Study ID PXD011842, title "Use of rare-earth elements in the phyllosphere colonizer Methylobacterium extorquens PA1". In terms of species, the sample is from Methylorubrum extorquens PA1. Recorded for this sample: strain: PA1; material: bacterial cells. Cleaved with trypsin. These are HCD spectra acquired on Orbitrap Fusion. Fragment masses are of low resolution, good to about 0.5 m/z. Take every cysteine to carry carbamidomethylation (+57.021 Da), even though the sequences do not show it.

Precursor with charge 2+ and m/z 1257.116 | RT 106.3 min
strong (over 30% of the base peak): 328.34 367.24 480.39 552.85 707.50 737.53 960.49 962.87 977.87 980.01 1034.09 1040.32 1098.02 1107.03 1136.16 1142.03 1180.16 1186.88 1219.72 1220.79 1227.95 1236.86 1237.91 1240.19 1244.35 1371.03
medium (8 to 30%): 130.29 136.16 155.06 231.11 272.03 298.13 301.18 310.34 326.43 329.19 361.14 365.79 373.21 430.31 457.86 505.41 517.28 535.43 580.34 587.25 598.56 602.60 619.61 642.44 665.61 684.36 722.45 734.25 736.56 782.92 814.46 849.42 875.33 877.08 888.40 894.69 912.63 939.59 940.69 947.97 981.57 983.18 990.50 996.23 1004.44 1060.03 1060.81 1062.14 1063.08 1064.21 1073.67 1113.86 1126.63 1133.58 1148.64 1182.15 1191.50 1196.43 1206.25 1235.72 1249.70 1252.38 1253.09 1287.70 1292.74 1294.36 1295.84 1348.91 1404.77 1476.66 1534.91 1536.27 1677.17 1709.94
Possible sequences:
#1 VMAPMGGYGDWEGTVLLANALGYK: almost certain, 99%
Calculated mass: 2512.2131 Da
Bonds covered: 13 of 23
Observed mass: 2512.217 Da
Stretches of unproven order: V1-M2, P4-G6, G7-D10, G13-V15, N19-A20, Y23-K24
Matched peaks: 310.34 [y2]; 367.24 [y3]; 480.39 [y4]; 665.61 [y6]; 736.56 [y7]; 849.42 [y8]; 962.87 [y9]; 1219.72 [y12]; 1348.91 [y13]; 1534.91 [y14]; 1107.03 [y21++]; 1142.03 [y22++]; 231.11 [b2]; 587.25 [b6]; 136.16 [Imm-Y]; 1220.79 [y12 iso1]